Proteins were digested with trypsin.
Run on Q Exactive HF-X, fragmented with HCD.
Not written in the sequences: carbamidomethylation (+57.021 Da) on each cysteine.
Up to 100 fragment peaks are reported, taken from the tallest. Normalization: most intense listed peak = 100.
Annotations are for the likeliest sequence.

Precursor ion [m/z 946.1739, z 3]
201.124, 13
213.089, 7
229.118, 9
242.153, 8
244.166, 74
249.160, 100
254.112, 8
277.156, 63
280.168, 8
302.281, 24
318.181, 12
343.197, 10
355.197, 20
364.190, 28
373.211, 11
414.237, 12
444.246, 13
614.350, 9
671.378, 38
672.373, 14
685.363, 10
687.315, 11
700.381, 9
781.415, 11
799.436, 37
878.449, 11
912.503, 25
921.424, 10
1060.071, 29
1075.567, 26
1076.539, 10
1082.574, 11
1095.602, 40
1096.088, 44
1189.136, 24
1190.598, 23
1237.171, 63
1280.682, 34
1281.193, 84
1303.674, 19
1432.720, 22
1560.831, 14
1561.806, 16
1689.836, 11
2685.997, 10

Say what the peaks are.
244.166 = y2 +PK; 373.211 = y3 +E; 444.246 = y4 +A; 614.350 = y6 +AV; 671.378 = y7 +G; 799.436 = y8 +Q; 912.503 = y9 +L; 1075.567 = y10 +Y; 1190.598 = y11 +D; 1303.674 = y12 +L; 1432.720 = y13 +E; 1560.831 = y14 +K; 1060.071 = y19(2+); 1095.602 = y20(2+) +A; 1237.171 = y23(2+) +PSV; 1280.682 = y24(2+) +S; 277.156 = b2 +YL; 364.190 = b3 +S; 355.197 = y3-18; 781.415 = y8-18; 249.160 = a2; 201.124 = int(LS); 229.118 = int(LD); 318.181 = int(GFL); 1281.193 = y24(2+) M+1

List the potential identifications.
{"YLSPSVAGFLLQKELDYLQGAVAEPK": "confident"}

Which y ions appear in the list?
y2, y3, y4, y6, y7, y8, y9, y10, y11, y12, y13, y14, y19, y20, y23 and y24.

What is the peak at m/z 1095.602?
The identity of the m/z 1095.602 peak is y20(2+): the last 20 residues (AGFLLQKELDYLQGAVAEPK), charge 2+.

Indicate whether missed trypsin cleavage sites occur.
Yes, 1: after K13.

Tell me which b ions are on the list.
b2 and b3.